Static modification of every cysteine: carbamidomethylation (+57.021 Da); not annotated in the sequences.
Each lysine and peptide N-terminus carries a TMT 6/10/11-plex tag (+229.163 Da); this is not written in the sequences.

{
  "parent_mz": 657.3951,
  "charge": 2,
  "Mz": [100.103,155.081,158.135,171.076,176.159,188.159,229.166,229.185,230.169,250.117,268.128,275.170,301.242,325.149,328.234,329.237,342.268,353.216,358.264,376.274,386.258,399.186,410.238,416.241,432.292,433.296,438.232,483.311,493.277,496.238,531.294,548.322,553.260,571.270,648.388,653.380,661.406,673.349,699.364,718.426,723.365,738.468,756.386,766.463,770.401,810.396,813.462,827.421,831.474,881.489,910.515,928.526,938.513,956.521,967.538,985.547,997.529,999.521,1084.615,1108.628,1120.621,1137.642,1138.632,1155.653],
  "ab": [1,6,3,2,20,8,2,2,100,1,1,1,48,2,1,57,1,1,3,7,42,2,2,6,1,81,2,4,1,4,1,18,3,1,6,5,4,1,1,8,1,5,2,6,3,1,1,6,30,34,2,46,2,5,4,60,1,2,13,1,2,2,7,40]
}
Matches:
- VGPP(ox)GIDGK [0.90]
Calculated mass: 1312.7756 Da; Error: +0.0 ppm; Intensity explained: 82%; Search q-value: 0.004; From protein: Uncharacterized protein (NEMVEDRAFT_v1g204742, A7S046); Location: 726-734; Order taken from the database: none
Peak identities: 155.081 internal GP; 171.076 internal P(ox)G; 230.169 tag ion; 268.128 internal GPP(ox); 301.242 a1; 325.149 internal GPP(ox)G; 329.237 b1; 358.264 a2; 376.274 y1; 386.258 b2; 399.186 internal P(ox)GID; 416.241 y6^2+; 433.296 y2; 483.311 b3; 493.277 y8^2+; 496.238 internal PP(ox)GID; 531.294 y3-17; 548.322 y3; 553.260 internal PP(ox)GIDG; 648.388 precursor-18^2+; 653.380 b5; 661.406 y4; 718.426 y5; 738.468 a6; 766.463 b6; 813.462 y6-18; 831.474 y6; 881.489 b7; 910.515 y7-18; 928.526 y7; 938.513 b8; 967.538 y8-18; 985.547 y8

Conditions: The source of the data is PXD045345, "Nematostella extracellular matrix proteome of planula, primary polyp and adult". Sample organism: Nematostella vectensis. The protein sample was treated with trypsin for digestion. MS used: Q Exactive.